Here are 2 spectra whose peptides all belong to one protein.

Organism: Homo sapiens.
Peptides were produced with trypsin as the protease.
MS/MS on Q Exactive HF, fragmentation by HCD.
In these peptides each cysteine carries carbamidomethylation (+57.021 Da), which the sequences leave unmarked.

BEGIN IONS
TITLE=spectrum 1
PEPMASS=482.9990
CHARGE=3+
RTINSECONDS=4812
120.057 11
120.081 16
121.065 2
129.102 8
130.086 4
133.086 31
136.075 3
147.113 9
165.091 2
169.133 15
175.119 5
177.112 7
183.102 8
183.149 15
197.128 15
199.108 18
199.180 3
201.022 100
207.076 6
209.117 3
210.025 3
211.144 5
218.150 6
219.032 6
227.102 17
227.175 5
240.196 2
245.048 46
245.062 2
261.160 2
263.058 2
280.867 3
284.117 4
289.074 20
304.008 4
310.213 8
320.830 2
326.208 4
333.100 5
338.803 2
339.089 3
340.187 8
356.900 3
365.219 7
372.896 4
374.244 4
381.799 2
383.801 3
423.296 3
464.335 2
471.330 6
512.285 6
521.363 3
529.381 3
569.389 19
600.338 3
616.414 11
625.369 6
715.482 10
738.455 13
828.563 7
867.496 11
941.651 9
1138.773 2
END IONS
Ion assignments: 175.119 y1 | 529.381 y4 | 616.414 y5 | 715.482 y6 | 828.563 y7 | 941.651 y8 | 471.330 y8++ | 569.389 y10++ | 197.128 b2 | 310.213 b3 | 169.133 a2
Putative peptide: VPIPVLLVSLLKR, 0.99

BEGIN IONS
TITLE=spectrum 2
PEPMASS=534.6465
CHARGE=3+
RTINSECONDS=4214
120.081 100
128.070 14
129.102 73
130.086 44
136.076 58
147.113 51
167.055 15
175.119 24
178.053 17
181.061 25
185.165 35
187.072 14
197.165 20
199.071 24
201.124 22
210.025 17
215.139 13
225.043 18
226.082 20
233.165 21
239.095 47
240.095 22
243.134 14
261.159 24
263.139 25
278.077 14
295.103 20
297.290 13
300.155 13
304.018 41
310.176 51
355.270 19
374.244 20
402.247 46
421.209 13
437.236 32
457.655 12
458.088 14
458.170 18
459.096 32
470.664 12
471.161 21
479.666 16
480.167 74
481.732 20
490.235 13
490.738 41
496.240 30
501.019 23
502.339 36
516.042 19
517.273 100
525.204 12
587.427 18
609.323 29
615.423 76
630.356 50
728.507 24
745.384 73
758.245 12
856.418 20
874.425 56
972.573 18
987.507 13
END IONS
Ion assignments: 175.119 y1 | 402.247 y3 | 517.273 y4 | 630.356 y5 | 745.384 y6 | 874.425 y7 | 987.507 y8 | 355.270 b3 | 502.339 b4 | 615.423 b5 | 728.507 b6 | 972.573 b8 | 856.418 y7-H2O | 587.427 a5 | 374.244 internal LLF | 120.081 imm(F)
Putative peptide: KLLFILEDLDNIR, 0.99

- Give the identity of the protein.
  NACHT, LRR and PYD domains-containing protein 11 (NLRP11, P59045).

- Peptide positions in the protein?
  KLLFILEDLDNIR (223-235), VPIPVLLVSLLKR (253-265).

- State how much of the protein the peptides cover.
  That is 26 of 1033 residues, so 3%.